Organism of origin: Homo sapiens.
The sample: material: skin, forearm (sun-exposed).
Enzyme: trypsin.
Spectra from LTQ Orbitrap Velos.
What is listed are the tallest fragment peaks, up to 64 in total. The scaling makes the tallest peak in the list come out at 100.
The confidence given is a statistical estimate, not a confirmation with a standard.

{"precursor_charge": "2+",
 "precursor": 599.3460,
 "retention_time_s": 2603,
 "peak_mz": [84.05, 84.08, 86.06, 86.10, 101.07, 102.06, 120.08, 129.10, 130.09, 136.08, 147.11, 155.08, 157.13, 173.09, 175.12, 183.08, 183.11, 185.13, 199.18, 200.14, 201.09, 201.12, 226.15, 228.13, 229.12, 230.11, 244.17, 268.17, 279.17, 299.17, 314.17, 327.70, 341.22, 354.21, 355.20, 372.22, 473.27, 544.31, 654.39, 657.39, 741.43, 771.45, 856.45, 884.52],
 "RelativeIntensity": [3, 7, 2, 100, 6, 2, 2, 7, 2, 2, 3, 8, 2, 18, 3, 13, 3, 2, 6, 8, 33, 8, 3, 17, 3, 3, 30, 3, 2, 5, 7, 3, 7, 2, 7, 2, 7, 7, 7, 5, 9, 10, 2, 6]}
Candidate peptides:
  EAIINLATQPK (confidence 99%)
Modifications: none | Calculated mass: 1196.6765 Da | Mass error: +0.8 ppm | Explained intensity: 81% | Species: Homo sapiens | Observed mass: 1196.677 Da | Order not fixed by the main ion series: E1-A2, I4-N5
Marked peaks: 84.05 -> immonium E-H2O; 84.08 -> immonium K-NH3; 86.10 -> immonium L/I; 101.07 -> immonium Q; 102.06 -> a1; 129.10 -> y1-H2O; 130.09 -> y1-NH3; 147.11 -> y1; 157.13 -> int. AI-CO; 173.09 -> a2; 183.08 -> b2-H2O; 185.13 -> int. AI; 200.14 -> int. IN-CO; 201.09 -> b2; 226.15 -> y2-H2O; 228.13 -> int. IN; 230.11 -> int. TQ; 244.17 -> y2; 299.17 -> int. NLA; 314.17 -> b3; 341.22 -> int. IIN; 355.20 -> y3-NH3; 372.22 -> y3; 473.27 -> y4; 544.31 -> y5; 657.39 -> y6; 884.52 -> y8